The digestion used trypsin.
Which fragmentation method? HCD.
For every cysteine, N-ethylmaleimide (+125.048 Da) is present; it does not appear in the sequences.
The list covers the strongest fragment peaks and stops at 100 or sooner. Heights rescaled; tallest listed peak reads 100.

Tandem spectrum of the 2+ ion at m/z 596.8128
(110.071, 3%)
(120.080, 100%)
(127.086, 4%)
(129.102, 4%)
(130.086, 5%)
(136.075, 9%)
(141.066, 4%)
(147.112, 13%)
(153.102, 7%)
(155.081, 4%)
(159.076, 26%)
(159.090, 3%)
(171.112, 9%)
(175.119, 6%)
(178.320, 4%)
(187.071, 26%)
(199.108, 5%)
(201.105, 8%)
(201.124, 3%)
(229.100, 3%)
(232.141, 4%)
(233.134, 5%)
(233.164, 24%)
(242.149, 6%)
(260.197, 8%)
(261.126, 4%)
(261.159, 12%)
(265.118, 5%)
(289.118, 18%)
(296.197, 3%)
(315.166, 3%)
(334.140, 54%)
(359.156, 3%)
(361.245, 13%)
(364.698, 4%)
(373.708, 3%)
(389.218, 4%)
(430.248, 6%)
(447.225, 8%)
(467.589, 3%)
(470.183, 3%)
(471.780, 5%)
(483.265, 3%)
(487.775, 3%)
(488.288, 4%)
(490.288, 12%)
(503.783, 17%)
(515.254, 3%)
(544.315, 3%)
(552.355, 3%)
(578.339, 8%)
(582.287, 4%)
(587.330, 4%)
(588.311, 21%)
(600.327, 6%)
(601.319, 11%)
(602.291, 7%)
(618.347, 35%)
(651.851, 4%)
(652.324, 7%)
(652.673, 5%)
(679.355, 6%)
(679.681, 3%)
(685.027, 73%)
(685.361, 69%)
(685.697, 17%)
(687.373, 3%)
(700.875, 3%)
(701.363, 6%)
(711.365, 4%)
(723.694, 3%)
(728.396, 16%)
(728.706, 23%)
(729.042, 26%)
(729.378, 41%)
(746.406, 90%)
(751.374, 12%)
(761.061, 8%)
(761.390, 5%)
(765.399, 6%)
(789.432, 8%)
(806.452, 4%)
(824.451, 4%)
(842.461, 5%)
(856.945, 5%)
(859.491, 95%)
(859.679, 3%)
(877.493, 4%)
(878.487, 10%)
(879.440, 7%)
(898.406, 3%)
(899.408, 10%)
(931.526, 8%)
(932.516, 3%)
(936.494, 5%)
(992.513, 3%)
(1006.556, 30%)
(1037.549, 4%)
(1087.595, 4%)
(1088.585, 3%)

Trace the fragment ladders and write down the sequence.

Taking the precursor at m/z 596.8128 with its charge of 2+, we get a neutral mass of 1191.611 Da.

Series: y; read from: C-terminus; start: water plus a proton (19.018):
y1 147.112: +128.094 = K
y2 260.197: +113.085 = L/I
y3 361.245: +101.048 = T
y4 490.288: +129.043 = E
y5 618.347: +128.059 = Q
y6 746.406: +128.059 = Q
y7 859.491: +113.085 = L/I
y8 1006.556: +147.065 = F
The gap from the last y ion to the whole peptide (MH+) is 186.06, which corresponds to tentatively W, or A + D, or E + G, order unknown

With a proton (1.007) as the starting point, the b ladder from the N-terminus reads:
b? 187.071: +186.064 = tentatively W, or A + D, or E + G, order unknown
b? 334.140: +147.069 = F
b? 447.225: +113.085 = L/I

These singly charged ions give only part of the sequence: [186.064 Da]FLQQETLK. Each L may be isoleucine.

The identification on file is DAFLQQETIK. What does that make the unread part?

- DA: calculated 186.064, observed 186.064
Whole peptide: calculated 1191.614 Da, measured 1191.611.

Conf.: firm
Peak identities:
* 147.112 = y1
* 260.197 = y2
* 361.245 = y3
* 490.288 = y4
* 618.347 = y5
* 746.406 = y6
* 373.708 = y6 2+
* 859.491 = y7
* 430.248 = y7 2+
* 1006.556 = y8
* 503.783 = y8 2+
* 187.071 = b2
* 334.140 = b3
* 447.225 = b4
* 129.102 = y1-H2O
* 130.086 = y1-NH3
* 601.319 = y5-NH3
* 728.396 = y6-H2O
* 729.378 = y6-NH3
* 364.698 = y6-H2O 2+
* 842.461 = y7-NH3
* 159.076 = a2
* 233.164 = internal-FL-CO
* 242.149 = internal-LQ
* 261.159 = internal-FL
* 359.156 = internal-QET
* 389.218 = internal-FLQ
* 120.080 = immonium F